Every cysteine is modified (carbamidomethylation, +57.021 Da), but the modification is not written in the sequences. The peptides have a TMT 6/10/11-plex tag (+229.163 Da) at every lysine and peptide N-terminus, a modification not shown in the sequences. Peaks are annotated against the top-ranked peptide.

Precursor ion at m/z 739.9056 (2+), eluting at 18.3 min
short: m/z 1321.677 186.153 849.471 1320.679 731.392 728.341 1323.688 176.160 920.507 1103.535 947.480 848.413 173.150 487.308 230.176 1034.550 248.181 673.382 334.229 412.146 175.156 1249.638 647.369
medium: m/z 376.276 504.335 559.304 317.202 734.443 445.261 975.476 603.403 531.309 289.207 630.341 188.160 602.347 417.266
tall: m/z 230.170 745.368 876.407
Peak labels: y1 +K 376.276 | y2 +Q 504.335 | y3 +V 603.403 | y4 +M 734.443 | y5 +D 849.471 | y6 +A 920.507 | y7 +N 1034.550 | b1 +S 317.202 | b2 +Q 445.261 | b3 +N 559.304 | b4 +A 630.341 | b5 +D 745.368 | b6 +M 876.407 | b7 +V 975.476 | b8 +Q 1103.535 | y2-NH3 487.308 | b5-NH3 728.341 | a1 289.207 | a2 417.266 | a3 531.309 | a4 602.347 | a6 848.413 | a7 947.480 | precursor-NH3++ 731.392 | intact tag 230.170
Candidate peptides:
1. SQNADMVQK (very strong)
Formula: C56[13C]8H109N15[15N]2O20S | Monoisotopic mass: 1477.7965 Da | Mass error: +0.1 ppm | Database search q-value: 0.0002 | Protein: Clathrin interactor 1 (Clint1, A0A0G2JW94) | Position in protein: 457-465 | Species: Rattus norvegicus | Stretches of unproven order: none

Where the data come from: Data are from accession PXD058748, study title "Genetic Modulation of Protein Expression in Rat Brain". Sample origin: Rattus norvegicus. Sample details: material: whole brain. Digestion: trypsin. Measured on Orbitrap Fusion (HCD).